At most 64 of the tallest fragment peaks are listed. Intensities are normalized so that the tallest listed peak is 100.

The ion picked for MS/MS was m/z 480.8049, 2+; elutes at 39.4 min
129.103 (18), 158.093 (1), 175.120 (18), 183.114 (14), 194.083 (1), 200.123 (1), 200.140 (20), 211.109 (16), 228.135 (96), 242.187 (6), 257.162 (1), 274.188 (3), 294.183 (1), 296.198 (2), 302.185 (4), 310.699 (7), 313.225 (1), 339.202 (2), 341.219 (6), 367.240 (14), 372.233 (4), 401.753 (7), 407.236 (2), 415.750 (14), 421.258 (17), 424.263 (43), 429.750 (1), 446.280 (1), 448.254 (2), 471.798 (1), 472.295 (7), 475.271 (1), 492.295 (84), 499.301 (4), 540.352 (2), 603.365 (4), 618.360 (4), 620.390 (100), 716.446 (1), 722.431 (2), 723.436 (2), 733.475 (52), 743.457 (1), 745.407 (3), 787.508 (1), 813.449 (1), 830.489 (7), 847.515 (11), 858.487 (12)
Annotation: [(158.093, "y_1-NH3"), (175.120, "y_1"), (200.140, "a_2"), (211.109, "b_2-NH3"), (228.135, "b_2"), (242.187, "IK internal"), (257.162, "y_2-NH3"), (274.188, "y_2"), (302.185, "y_5-NH3++"), (310.699, "y_5++"), (313.225, "a_3"), (341.219, "b_3"), (367.240, "y_6++"), (415.750, "y_7-NH3++"), (421.258, "y_3"), (424.263, "y_7++"), (446.280, "KAFV internal"), (471.798, "precursor-H2O++"), (472.295, "precursor-NH3++"), (475.271, "y_4-NH3"), (492.295, "y_4"), (540.352, "b_5"), (603.365, "y_5-NH3"), (620.390, "y_5"), (716.446, "y_6-NH3"), (733.475, "y_6"), (830.489, "y_7-NH3"), (847.515, "y_7")]
Shortlist:
1. LNIKAFVR: 99%
Modified residues: none
Elemental formula: C45H77N13O10
Theoretical neutral mass: 959.5916 Da
Mass error: +3.8 ppm
Explained intensity: 86%
Bond coverage: 7 of 7
Source protein: Galectin-8 (LGALS8, O00214)
Location: 234-241
Residues the ladder does not order: none

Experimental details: The origin of the sample is Homo sapiens. The proteins underwent trypsin digestion. Peptide fragmentation: HCD.